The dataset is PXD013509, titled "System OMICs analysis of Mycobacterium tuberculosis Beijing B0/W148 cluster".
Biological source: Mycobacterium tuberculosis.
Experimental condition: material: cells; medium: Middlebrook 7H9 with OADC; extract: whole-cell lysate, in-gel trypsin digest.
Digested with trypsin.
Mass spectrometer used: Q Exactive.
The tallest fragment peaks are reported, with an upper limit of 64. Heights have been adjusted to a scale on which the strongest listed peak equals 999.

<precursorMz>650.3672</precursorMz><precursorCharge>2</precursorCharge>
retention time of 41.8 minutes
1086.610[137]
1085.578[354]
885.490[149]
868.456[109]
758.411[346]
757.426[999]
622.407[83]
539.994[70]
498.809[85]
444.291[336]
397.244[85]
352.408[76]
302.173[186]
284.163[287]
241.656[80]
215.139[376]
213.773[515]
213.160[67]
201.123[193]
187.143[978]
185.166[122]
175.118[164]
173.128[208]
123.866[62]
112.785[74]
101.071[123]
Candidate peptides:
- TISLQPTDGLVR, probability 99%
Modifications: none | Molecular formula: C56H98N16O19 | Precursor error: +0.3 ppm | Intensity explained: 76% | Bond coverage: 6 of 11 | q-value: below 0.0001 | From protein: ATP synthase subunit beta (atpD, P9WPU5) | Protein positions: 75-86 | Protein's organism: Mycobacterium tuberculosis | Neutral mass: 1298.720 Da | Order taken from the database: T1-I2, P6-D8, G9-V11
Explained peaks:
| m/z | ion |
|---|---|
| 757.426 | y7 |
| 187.143 | a2 |
| 215.139 | b2 |
| 1085.578 | y10 |
| 444.291 | y4 |
| 284.163 | b3-H2O |
| 173.128 | internal-IS-CO |
| 201.123 | internal-IS |
| 302.173 | b3 |
| 175.118 | y1 |
| 885.490 | y8 |
| 101.071 | immonium Q |
| 185.166 | internal-LV-CO |
| 868.456 | y8-NH3 |
| 397.244 | b4-H2O |
| 213.160 | internal-LV |